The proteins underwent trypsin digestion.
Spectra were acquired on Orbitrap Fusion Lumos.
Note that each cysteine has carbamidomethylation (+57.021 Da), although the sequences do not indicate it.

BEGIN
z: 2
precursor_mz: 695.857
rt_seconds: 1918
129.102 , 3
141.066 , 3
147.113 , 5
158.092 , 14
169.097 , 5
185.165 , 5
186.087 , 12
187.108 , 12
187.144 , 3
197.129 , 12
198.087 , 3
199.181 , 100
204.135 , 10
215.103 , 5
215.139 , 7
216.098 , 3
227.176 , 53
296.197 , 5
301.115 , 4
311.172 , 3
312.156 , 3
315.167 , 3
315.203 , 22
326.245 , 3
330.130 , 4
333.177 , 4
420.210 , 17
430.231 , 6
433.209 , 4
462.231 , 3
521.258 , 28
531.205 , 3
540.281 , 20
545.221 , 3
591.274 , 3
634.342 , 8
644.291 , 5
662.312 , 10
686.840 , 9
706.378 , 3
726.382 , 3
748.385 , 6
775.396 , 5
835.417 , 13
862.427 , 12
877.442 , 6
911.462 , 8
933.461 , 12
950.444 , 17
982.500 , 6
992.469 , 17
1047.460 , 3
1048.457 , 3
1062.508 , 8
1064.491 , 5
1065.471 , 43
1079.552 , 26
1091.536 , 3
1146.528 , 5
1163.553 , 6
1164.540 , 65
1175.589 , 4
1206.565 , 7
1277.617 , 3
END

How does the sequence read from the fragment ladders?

In neutral form, the 2+ precursor at m/z 695.857 has a mass of 1389.699 Da.

From the C-terminus, the y series, with water plus one proton (19.018) as its origin:
y1 147.113: +128.095 = K
y2 204.135: +57.022 = G
y3 333.177: +129.042 = E
y4 420.210: +87.033 = S
y5 521.258: +101.048 = T
y6 634.342: +113.084 = L/I
y7 748.385: +114.043 = N
y8 835.417: +87.032 = S
y9 950.444: +115.027 = a gap consistent with D
y10 1065.471: +115.027 = D
y11 1164.540: +99.069 = V
y12 1277.617: +113.077 = L/I
Step from the last y ion to MH+: 113.09 = L/I

Series: b; read from: N-terminus; start: a proton (1.007):
b2 227.176: +226.169 = a gap consistent with L/I + L/I
b3 326.245: +99.069 = V

What the steps support is LLVD<115.027>SNLTSEGK; they leave the rest open. L is written for L/I.

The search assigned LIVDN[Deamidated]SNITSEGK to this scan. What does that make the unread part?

- N[Deamidated]: calculated 115.027, observed 115.027
Calculated mass 1389.699 Da; observed 1389.699 Da.

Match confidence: high
Assigned peaks: 199.18 = a2, 1164.54 = y11, 227.18 = b2, 1065.47 = y10, 521.26 = y5, 950.44 = y9, 420.21 = y4, 835.42 = y8, 197.13 = int(IT-H2O), 187.11 = y2-NH3, 204.14 = y2, 634.34 = y6, 215.14 = int(IT), 748.39 = y7, 215.10 = int(VD), 147.11 = y1, 1146.53 = y11-H2O, 330.13 = int(VDN[Deamidated]), 333.18 = y3, 315.17 = y3-H2O, 1048.46 = y10-H2O 13C, 326.25 = b3, 1047.46 = y10-H2O, 129.10 = y1-H2O, 187.14 = int(IT-CO), 1277.62 = y12